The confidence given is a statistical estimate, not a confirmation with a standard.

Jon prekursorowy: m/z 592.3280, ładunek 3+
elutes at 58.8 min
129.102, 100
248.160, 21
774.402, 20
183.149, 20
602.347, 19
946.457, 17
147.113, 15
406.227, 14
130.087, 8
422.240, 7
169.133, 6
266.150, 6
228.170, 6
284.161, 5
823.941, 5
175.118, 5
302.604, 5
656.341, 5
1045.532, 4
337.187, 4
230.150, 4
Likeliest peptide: KVFGDRIDEIPVSATK
Match confidence: 90%
PTMs: none; Formula: C79H131N21O25; Calculated monoisotopic mass: 1773.9625 Da; Bond coverage: 6 of 15; Measured neutral mass: 1773.962 Da
Marked peaks:
129.102 y1-18
130.087 y1-17
147.113 y1
228.170 b2
230.150 y2-18
248.160 y2
266.150 internal-PVS-18
284.161 internal-PVS
406.227 y4
602.347 y6
774.402 y14^2
823.941 y15^2

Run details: The analysed material came from Microbacterium sp. Conditions of this sample: strain: Viu2A. Proteins were cut into peptides with trypsin. These spectra were measured on Q Exactive HF.